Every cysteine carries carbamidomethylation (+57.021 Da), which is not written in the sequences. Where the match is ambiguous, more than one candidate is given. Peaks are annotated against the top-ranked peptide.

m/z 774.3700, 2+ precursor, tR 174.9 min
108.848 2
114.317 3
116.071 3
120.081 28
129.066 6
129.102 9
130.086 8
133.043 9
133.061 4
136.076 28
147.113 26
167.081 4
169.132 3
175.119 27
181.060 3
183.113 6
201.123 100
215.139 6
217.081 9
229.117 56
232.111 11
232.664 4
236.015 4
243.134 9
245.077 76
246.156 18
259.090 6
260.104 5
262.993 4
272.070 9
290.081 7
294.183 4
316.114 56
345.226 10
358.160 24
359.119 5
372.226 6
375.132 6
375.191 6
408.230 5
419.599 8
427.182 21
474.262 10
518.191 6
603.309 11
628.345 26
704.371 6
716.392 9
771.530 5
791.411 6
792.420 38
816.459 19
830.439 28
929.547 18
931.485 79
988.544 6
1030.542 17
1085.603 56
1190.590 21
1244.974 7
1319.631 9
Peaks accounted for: y1 = 175.119 | y2 = 246.156 | y3 = 345.226 | y4 = 474.262 | y5 = 603.309 | y6 = 716.392 | y7 = 830.439 | y8 = 931.485 | y9 = 1030.542 | y10 = 1190.590 | y11 = 1319.631 | b2 = 229.117 | b3 = 358.160 | b4 = 518.191 | a2 = 201.123 | internal-LE-CO = 215.139 | internal-CV-CO = 232.111 | internal-LE = 243.134 | internal-Q[Deamidated]E = 259.090 | internal-CV = 260.104 | internal-EC-H2O = 272.070 | internal-EC = 290.081 | imm(C(cam)) = 133.043
Interpretation: DLECVTNLQ[Deamidated]EVAR 99%
Mods: deamidation on Q9
Bond coverage: 11 of 12
Protein match: Lysosomal protective protein (CTSA, P10619)
Position in protein: 253-265
Order not fixed by the main ion series: D1-L2

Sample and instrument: organism=Homo sapiens. Experimental condition: material: eutopic endometrial stromal cells; clinical group: control (no endometriosis); method: SILAC spike-in standard, Q Exactive LC-MS/MS. The proteins were cleaved with trypsin. Fragmentation was done with HCD.